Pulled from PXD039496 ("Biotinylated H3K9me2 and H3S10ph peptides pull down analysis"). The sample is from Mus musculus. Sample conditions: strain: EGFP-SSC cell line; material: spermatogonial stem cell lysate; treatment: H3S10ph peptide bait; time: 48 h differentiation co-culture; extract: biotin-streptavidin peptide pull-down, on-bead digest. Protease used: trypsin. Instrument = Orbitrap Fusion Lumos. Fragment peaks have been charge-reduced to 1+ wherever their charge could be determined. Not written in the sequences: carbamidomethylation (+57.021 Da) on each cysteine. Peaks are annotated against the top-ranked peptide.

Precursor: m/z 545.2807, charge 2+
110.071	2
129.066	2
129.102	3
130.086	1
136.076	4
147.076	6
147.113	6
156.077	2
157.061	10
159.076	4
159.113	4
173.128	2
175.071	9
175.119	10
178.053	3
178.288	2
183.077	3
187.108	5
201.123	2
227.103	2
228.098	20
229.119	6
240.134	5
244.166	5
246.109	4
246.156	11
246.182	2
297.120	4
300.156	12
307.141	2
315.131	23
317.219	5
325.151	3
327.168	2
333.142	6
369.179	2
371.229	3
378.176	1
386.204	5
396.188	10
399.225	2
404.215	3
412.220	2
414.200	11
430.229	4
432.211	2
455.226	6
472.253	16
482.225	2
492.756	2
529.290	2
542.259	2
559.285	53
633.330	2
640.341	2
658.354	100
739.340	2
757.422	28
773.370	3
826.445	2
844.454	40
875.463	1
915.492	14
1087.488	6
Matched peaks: 175.12: y_1 +R | 246.16: y_2 +A | 472.25: y_4 +PE | 559.29: y_5 +S | 658.35: y_6 +V | 757.42: y_7 +V | 844.45: y_8 +S | 915.49: y_9 +A | 175.07: b_2 +SS | 246.11: b_3 +A | 333.14: b_4 +S | 432.21: b_5 +V | 455.23: y_4-17 | 542.26: y_5-17 | 640.34: y_6-18 | 826.45: y_8-18 | 492.76: y_10-18^2 | 157.06: b_2-18 | 228.10: b_3-18 | 315.13: b_4-18 | 414.20: b_5-18 | 147.08: a_2 | 404.22: a_5 | 159.08: SA internal | 159.11: SV-28 internal | 187.11: SV internal | 227.10: PE internal
Putative IDs:
1. SSASVVSPEAR | 0.99
PTMs: none
Elemental formula: C44H76N14O18
Mass error: +0.6 ppm
Neutral mass: 1088.547 Da